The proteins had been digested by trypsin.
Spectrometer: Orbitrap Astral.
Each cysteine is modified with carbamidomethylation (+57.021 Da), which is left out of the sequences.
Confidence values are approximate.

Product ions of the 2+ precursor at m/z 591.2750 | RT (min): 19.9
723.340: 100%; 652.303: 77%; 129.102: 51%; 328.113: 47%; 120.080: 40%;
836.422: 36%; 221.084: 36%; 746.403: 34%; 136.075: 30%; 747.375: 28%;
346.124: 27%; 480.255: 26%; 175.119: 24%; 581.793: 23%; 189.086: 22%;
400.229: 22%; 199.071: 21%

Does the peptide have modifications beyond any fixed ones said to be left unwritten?
Nope.

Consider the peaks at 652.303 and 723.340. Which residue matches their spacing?
Spacing 71.037 -> alanine (A), residue mass 71.037.

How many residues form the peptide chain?
The peptide is 11 residues long.

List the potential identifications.
  DTELAGDAFSR - 99%

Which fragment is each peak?
175.119 → y1
480.255 → y4
652.303 → y6
723.340 → y7
836.422 → y8
346.124 → b3
199.071 → b2-H2O
328.113 → b3-H2O
189.086 → a2
120.080 → F immonium

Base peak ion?
Peak at m/z 723.340, assigned y7: the last 7 residues (AGDAFSR), charge 1+.

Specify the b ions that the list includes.
b3.

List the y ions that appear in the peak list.
y1, y4, y6, y7 and y8.